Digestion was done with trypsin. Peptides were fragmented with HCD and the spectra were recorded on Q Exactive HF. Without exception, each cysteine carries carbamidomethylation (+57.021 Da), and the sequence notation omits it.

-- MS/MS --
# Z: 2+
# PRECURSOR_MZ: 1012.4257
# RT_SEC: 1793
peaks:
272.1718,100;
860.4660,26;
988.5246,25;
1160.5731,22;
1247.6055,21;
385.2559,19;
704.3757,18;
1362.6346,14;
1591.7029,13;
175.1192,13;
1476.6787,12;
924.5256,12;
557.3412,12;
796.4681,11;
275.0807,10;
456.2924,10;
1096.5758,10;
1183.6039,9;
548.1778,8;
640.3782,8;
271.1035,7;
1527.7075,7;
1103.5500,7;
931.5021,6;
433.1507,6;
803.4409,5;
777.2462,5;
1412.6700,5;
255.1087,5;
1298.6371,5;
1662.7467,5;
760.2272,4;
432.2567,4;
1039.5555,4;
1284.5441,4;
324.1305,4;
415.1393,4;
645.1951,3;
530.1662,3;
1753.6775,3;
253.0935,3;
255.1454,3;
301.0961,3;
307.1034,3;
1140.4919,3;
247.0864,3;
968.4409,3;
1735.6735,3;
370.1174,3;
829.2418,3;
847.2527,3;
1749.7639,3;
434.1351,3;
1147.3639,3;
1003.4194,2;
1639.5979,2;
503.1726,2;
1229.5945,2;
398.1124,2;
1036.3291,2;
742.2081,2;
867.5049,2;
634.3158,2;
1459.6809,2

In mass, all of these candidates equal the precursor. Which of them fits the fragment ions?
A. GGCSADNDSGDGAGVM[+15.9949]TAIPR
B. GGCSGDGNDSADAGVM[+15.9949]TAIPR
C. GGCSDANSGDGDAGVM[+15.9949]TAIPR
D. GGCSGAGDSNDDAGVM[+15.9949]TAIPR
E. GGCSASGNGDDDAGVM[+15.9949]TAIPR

Pick A, GGCSADNDSGDGAGVM[+15.9949]TAIPR.

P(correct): 99%
Marked peaks: 175.12 y1+; 247.09 a3+; 255.15 y2-NH3+; 272.17 y2+; 275.08 b3+; 385.26 y3+; 415.14 b5-H2O+; 433.15 b5+; 434.14 int CSAD; 456.29 y4+; 530.17 b6-H2O+; 548.18 b6+; 557.34 y5+; 640.38 y6-CH4SO+; 645.20 b7-NH3+; 704.38 y6+; 760.23 b8-NH3+; 777.25 b8+; 796.47 y8-CH4SO+; 803.44 y7+; 847.25 b9-NH3+; 860.47 y8+; 867.50 y9-CH4SO+; 924.53 y10-CH4SO+; 931.50 y9+; 988.52 y10+; 1003.42 parent-H2O++; 1036.33 b11+; 1039.56 y11-CH4SO+; 1096.58 y12-CH4SO+; 1103.55 y11+; 1147.36 b13-NH3+; 1160.57 y12+; 1183.60 y13-CH4SO+; 1229.59 y13-H2O+; 1247.61 y13+; 1298.64 y14-CH4SO+; 1362.63 y14+; 1412.67 y15-CH4SO+; 1476.68 y15+; 1527.71 y16-CH4SO+; 1591.70 y16+; 1639.60 b18+; 1662.75 y17+; 1749.76 y18+